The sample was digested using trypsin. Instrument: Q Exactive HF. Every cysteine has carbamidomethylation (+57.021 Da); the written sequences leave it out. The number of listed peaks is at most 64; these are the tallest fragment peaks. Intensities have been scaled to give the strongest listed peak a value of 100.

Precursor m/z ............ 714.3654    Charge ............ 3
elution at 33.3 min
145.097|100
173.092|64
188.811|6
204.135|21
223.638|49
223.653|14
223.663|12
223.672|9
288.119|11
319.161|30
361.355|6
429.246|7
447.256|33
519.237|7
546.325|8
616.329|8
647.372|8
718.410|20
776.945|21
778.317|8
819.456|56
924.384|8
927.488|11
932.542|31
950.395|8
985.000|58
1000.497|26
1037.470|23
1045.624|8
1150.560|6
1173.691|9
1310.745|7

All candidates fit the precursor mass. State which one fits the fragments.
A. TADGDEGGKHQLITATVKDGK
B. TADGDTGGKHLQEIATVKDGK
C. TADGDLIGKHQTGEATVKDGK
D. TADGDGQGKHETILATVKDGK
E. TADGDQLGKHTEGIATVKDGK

TADGDEGGKHQLITATVKDGK, option A. In terms of matched b and y ions, the counts are 16 for A, 10 for B, 10 for C, 11 for D and 10 for E.

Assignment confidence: 99%
Identified fragments:
145.097,a_2
173.092,b_2
204.135,y_2
288.119,b_3
319.161,y_3
429.246,y_4-H2O
447.256,y_4
546.325,y_5
647.372,y_6
718.410,y_7
776.945,y_15++
819.456,y_8
927.488,y_18++
932.542,y_9
950.395,b_10-H2O
985.000,y_19++
1045.624,y_10
1173.691,y_11
1310.745,y_12